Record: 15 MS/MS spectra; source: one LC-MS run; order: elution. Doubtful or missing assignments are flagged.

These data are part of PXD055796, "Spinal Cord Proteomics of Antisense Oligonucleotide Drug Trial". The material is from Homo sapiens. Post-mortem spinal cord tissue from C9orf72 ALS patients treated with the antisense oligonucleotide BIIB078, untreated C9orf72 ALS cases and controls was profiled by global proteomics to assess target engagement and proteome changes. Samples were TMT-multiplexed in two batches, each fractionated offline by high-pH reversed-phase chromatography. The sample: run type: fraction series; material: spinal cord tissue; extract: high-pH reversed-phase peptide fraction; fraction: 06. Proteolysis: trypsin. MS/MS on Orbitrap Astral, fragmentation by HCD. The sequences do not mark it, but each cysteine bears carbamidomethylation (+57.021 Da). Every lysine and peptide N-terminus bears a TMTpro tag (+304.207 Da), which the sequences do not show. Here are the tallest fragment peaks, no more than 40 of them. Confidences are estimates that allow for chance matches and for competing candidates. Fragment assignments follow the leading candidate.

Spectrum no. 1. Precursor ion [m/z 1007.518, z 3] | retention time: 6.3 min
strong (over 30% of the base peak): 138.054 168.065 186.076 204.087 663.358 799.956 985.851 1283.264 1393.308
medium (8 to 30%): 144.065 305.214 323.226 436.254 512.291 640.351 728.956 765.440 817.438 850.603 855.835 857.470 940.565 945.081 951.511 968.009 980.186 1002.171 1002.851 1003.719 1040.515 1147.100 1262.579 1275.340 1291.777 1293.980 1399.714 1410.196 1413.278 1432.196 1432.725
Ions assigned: no assignments
Rank 1: no confident match

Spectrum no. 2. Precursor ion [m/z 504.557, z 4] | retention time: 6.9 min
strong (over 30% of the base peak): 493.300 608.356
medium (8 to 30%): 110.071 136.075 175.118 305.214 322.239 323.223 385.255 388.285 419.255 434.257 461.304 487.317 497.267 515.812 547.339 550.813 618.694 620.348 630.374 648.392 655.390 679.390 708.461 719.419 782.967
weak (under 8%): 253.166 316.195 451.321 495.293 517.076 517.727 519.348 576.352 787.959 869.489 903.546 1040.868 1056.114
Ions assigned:
  175.118 y1 +R
  385.255 y3 +PL
  493.300 y8++
  550.813 y9++ +D
  434.257 b1 +E
  547.339 b2 +I
  515.812 b6++
  620.348 y10-NH3++
  782.967 y13-NH3++
  519.348 a2
  136.075 imm(Y)
  305.214 tag ion
Rank 1: EIVIRDPYALRPLR (probable, 90%)

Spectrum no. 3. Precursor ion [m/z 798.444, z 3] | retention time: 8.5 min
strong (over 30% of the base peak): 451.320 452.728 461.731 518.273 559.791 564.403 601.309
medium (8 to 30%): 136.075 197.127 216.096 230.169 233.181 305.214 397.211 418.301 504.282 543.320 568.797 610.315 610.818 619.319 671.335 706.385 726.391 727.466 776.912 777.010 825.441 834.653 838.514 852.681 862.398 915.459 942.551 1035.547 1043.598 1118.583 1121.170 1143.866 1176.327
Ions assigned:
  451.320 y1 +K
  564.403 y2 +I
  727.466 y3 +Y
  942.551 y5 +SQ
  1043.598 y6 +T
  543.320 b2 +TH
  706.385 b3 +Y
  397.211 b4++ +S
  461.731 b5++ +E
  1035.547 b6 +L
  518.273 b6++
  568.797 b7++ +T
  619.319 b8++ +T
  726.391 b10++ +LT
  915.459 b13++ +SQY
  452.728 b5-H2O++
  1118.583 b7-H2O
  559.791 b7-H2O++
  610.315 b8-H2O++
  216.096 internal-SQ
  136.075 imm(Y)
  305.214 tag ion
  610.818 b8-H2O++ 13C
Rank 1: THYSELTTLTSQYIK (confident, 99%)

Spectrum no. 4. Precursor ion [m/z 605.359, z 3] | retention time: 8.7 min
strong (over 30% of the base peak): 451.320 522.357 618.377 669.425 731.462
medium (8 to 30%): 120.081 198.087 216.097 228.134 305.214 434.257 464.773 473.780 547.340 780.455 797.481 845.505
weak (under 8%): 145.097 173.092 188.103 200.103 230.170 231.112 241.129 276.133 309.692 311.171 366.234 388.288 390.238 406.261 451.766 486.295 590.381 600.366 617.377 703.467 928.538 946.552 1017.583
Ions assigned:
  451.320 y1 +K
  522.357 y2 +A
  669.425 y3 +F
  797.481 y4 +Q
  434.257 b1 +E
  547.340 b2 +L
  618.377 b3 +A
  731.462 b4 +L
  845.505 b5 +N
  946.552 b6 +T
  1017.583 b7 +A
  780.455 y4-NH3
  600.366 b3-H2O
  928.538 b6-H2O
  406.261 a1
  590.381 a3
  703.467 a4
  145.097 internal-TA-CO
  173.092 internal-TA
  188.103 internal-NT-CO
  198.087 internal-NT-H2O
  200.103 internal-AQ
  216.097 internal-NT
  228.134 internal-LN
  276.133 internal-QF
  120.081 imm(F)
  305.214 tag ion
Rank 1: ELALNTAQFAK (confident, 99%)

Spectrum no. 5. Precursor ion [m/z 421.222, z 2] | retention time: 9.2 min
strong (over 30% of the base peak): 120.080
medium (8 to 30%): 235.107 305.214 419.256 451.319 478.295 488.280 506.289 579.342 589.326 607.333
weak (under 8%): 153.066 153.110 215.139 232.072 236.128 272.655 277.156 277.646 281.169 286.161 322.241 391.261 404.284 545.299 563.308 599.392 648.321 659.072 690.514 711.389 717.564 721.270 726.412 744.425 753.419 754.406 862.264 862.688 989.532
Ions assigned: no assignments
Rank 1: no confident match

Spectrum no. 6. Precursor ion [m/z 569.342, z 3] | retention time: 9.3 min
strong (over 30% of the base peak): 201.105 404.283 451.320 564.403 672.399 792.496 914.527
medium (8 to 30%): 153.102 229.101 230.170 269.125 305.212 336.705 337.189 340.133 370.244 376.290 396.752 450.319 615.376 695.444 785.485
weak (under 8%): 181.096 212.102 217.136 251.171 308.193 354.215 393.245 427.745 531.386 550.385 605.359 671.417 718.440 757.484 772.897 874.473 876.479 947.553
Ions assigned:
  451.320 y1 +K
  564.403 y2 +L
  695.444 y3 +M
  792.496 y4 +P
  396.752 y4++
  404.283 b1 +V
  615.376 b3 +PN
  672.399 b4 +G
  785.485 b5 +I
  914.527 b6 +E
  376.290 a1
  757.484 a5
  201.105 internal-PM-CO
  212.102 internal-PN
  229.101 internal-PM
  269.125 internal-PNG
  305.212 tag ion
Rank 1: VPNGIEPMLK (confident, 99%)

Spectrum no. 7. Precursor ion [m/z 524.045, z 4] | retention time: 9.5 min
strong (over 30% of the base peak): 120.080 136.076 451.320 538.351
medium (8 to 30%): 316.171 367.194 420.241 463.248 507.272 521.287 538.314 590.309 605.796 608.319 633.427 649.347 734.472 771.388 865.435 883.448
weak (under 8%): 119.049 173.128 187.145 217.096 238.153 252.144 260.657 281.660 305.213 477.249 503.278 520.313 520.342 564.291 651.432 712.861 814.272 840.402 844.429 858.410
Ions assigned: no assignments
Rank 1: not identified

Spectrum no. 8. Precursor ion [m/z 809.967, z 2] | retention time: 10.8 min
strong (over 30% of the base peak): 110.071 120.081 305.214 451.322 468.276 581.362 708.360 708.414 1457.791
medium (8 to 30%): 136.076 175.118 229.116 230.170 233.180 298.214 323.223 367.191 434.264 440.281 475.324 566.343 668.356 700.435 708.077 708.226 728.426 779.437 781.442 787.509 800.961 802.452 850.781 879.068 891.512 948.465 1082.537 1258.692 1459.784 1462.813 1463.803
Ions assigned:
  451.322 y1 +K
  566.343 y2 +D
  891.512 y5 +PLD
  468.276 b1 +Y
  581.362 b2 +I
  728.426 b3 +F
  440.281 a1
  700.435 a3
  800.961 prec-H2O++
  120.081 imm(F)
  136.076 imm(Y)
  305.214 tag ion
Rank 1: YIFPLDDK (likely, 70%)

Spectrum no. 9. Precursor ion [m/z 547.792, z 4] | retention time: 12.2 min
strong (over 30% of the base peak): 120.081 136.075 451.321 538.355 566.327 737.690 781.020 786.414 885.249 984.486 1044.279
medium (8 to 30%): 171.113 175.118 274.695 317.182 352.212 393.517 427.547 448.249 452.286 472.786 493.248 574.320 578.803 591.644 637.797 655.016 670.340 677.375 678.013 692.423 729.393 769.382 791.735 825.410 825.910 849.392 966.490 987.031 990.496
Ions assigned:
  451.321 y1 +K
  452.286 b1 +F
  566.327 b2 +N
  729.393 b3 +Y
  786.414 b4 +G
  677.375 y3-NH3
  769.382 b4-NH3
  120.081 imm(F)
  136.075 imm(Y)
Rank 1: FNYGFEYLGVQDK (probable, 90%)

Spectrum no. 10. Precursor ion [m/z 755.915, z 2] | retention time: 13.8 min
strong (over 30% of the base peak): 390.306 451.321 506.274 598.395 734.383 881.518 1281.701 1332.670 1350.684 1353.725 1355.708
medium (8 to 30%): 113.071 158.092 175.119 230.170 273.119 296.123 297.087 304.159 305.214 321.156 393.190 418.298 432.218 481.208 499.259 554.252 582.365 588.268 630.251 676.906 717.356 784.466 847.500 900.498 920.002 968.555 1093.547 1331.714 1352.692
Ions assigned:
  175.119 y1 +R
  393.190 y3 +SM
  506.274 y4 +I
  734.383 y6 +LD
  1093.547 y9 +LMD
  418.298 b1 +L
  158.092 y1-NH3
  717.356 y6-NH3
  390.306 a1
  305.214 tag ion
Rank 1: LLMDLDISMR (likely, 70%)

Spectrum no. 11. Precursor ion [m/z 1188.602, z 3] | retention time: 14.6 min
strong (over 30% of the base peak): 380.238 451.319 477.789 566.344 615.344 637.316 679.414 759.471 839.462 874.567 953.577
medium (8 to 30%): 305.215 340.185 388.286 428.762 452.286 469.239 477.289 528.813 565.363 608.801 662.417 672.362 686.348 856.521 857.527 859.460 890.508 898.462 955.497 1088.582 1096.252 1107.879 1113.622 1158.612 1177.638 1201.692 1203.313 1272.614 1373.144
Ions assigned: no assignments
Rank 1: unknown

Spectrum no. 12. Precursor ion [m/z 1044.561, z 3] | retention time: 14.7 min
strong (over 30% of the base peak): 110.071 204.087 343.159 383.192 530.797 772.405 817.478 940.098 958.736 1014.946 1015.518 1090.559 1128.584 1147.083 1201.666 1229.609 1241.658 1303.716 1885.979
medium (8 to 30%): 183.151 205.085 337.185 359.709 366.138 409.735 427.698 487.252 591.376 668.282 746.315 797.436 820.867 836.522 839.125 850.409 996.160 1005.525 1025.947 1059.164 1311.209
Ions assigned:
  1128.584 y11
  1241.658 y12 +L
  1885.979 y18
  1303.716 b10
Rank 1: QLANSLESVGPIDYVLPSCGIIASAPR (possible, 60%)

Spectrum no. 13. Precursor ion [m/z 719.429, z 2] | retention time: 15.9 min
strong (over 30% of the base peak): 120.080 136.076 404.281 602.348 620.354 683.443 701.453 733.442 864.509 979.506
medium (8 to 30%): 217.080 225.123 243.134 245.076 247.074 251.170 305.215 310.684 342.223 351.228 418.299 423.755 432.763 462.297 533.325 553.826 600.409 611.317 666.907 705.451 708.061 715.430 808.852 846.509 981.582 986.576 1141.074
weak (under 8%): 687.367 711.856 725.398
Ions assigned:
  404.281 b1 +V
  600.409 b3 +PV
  701.453 b4 +T
  864.509 b5 +Y
  683.443 b4-H2O
  846.509 b5-H2O
  136.076 imm(Y)
  305.215 tag ion
Rank 1: VPVTYLELLS (likely, 65%)

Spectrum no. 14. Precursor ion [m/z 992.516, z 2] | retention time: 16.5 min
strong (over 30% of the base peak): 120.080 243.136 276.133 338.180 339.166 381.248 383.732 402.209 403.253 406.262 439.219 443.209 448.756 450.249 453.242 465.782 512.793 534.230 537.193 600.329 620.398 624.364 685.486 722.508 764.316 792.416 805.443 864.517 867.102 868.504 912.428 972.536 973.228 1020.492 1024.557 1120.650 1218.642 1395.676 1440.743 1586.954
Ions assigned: no assignments
Rank 1: no confident match

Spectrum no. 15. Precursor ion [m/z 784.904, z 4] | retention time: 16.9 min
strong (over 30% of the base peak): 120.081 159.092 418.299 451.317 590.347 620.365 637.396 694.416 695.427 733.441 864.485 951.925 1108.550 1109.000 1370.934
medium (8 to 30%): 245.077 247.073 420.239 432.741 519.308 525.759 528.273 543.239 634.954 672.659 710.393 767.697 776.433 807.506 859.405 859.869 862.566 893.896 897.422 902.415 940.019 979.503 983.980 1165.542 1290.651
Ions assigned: no assignments
Rank 1: no confident match